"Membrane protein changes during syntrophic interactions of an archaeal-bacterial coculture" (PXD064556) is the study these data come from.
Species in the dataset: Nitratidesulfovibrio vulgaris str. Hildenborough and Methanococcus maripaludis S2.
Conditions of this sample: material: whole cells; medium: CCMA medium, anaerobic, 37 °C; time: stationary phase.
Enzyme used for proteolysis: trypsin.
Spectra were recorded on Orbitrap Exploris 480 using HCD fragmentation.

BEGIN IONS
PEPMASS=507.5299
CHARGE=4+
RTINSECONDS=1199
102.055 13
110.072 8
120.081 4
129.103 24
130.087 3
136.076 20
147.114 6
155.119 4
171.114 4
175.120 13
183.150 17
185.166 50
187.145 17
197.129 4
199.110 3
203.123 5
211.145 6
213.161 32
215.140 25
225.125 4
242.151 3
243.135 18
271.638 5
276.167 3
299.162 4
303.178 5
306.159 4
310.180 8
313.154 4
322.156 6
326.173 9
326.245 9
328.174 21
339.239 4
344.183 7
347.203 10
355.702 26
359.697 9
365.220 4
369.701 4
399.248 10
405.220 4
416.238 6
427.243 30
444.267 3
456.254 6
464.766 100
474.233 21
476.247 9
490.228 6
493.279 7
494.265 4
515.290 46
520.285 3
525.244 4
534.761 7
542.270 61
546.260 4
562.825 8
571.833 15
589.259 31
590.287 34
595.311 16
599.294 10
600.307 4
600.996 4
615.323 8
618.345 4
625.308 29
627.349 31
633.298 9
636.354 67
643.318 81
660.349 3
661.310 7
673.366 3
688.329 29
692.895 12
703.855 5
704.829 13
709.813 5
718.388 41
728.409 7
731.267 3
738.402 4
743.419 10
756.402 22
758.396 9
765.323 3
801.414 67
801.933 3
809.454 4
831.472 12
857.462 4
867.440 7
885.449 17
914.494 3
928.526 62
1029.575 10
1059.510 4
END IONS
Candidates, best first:
#1 RGNVDTIELTPIKNEATR 0.99
Modifications: none; Elemental formula: C85H147N27O30; Calculated monoisotopic mass: 2026.0807 Da; Precursor error: +4.8 ppm; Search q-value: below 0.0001; Protein's organism: Nitratidesulfovibrio vulgaris; Neutral mass: 2026.090 Da; Order not shown by the fragments: R1-N3
Peak assignments: 102.06 [E immonium], 171.11 [internal-TP-CO], 175.12 [y1], 187.15 [internal-TI-CO], 197.13 [internal-TI-H2O], 199.11 [internal-TP], 215.14 [internal-TI], 225.13 [internal-IE-H2O], 243.14 [internal-IE], 271.64 [b5^2+], 276.17 [y2], 310.18 [y8^3+], 313.15 [b6-H2O^2+], 326.17 [internal-TIE-H2O], 328.17 [b3], 339.24 [internal-PIK], 344.18 [internal-TIE], 347.20 [y3], 359.70 [y6^2+], 369.70 [b7-H2O^2+], 399.25 [a4], 416.24 [y7^2+], 427.24 [b4], 456.25 [y8-NH3^2+], 464.77 [y8^2+], 476.25 [y4], 515.29 [y9^2+], 525.24 [b5-NH3], 542.27 [b5], 562.83 [y10-H2O^2+], 571.83 [y10^2+], 590.29 [y5], 615.32 [a6], 625.31 [b6-H2O], 627.35 [y11-H2O^2+], 636.35 [y11^2+], 643.32 [b6], 692.90 [y12^2+], 718.39 [y6], 728.41 [a7], 743.42 [y13^2+], 756.40 [b7], 831.47 [y7], 867.44 [b8-H2O], 885.45 [b8], 928.53 [y8], 1029.58 [y9]
Likely also present: IPLHPDLTSAGDAGR [z=3] - 211.15 [b2], 303.18 [y3], 633.30 [y7], 673.37 [b6], 1059.51 [y11]